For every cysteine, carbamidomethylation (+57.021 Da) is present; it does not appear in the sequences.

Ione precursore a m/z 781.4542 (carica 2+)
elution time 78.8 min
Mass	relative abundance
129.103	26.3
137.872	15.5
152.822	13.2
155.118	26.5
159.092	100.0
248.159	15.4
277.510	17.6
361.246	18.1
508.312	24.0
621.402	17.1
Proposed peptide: EAWTNLLLLFLTK (0.90)
Modified residues: none; Mass error: +1.5 ppm; Matched intensity: 73%; Source protein: Brefeldin A-inhibited guanine nucleotide-exchange protein 1 (ARFGEF1, Q9Y6D6); Protein positions: 1775-1787; Taxon: Homo sapiens; Precursor neutral mass: 1560.894 Da; Residues whose order the peaks leave open: E1-L8, T12-K13
Interpreted peaks: immonium W 159.09, y1-H2O 129.10, y4 508.31, y3 361.25, y5 621.40, y2 248.16

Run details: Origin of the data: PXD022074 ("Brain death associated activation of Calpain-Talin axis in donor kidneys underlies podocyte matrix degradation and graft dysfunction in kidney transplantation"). The sample was taken from Homo sapiens. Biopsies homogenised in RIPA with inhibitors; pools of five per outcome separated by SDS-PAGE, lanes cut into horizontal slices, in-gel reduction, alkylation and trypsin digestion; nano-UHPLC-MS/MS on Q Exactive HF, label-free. Recorded for this sample: run type: fraction series; material: kidney cortex biopsy, pooled; fraction: gel slice 05. Digest: trypsin. The mass spectrometer used for acquisition was Q Exactive HF.